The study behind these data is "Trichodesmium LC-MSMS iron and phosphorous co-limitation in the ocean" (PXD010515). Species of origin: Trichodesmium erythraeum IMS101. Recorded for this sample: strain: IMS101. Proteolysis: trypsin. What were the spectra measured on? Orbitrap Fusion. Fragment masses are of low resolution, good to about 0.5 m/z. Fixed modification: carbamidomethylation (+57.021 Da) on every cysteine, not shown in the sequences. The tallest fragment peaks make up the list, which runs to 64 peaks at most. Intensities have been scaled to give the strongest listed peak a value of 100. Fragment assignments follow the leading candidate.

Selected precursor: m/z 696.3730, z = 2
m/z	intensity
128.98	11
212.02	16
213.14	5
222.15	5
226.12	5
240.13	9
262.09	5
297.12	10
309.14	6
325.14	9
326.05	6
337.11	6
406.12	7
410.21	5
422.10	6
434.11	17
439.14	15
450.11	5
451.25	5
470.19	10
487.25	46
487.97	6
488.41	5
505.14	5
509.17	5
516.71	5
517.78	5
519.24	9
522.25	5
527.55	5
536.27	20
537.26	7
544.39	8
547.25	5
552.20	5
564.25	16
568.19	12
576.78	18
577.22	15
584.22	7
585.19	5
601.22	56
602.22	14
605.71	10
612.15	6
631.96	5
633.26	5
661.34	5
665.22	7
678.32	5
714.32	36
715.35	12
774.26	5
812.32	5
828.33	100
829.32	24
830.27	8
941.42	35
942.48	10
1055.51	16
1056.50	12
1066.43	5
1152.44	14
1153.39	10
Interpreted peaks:
a2: 212.02
b2-H2O: 222.15
b2: 240.13
y2: 262.09
a3: 309.14
b3: 337.11
b4-NH3: 434.11
b4: 451.25
y4-NH3: 470.19
y4: 487.25
y9-H2O++: 519.24
a5: 536.27
b5-NH3: 547.25
b5: 564.25
y10++: 576.78
y5-NH3: 584.22
y5: 601.22
y5 iso1: 602.22
b6-NH3: 661.34
b6: 678.32
y6: 714.32
y6 iso1: 715.35
b7-NH3: 774.26
y7: 828.33
y7 iso1: 829.32
y8: 941.42
y8 iso1: 942.48
y9: 1055.51
y9 iso1: 1056.50
y10: 1152.44
y10 iso1: 1153.39
Candidate: [Gln->pyro-Glu]-QKPNININPQSR
Estimated confidence: 99%
Theoretical neutral mass: 1390.7317 Da
Mass error: -0.2 ppm
Explained intensity: 71%
Bond coverage: 8 of 11
Observed mass: 1390.731 Da
Order taken from the database: Q1-K2, P9-Q10, S11-R12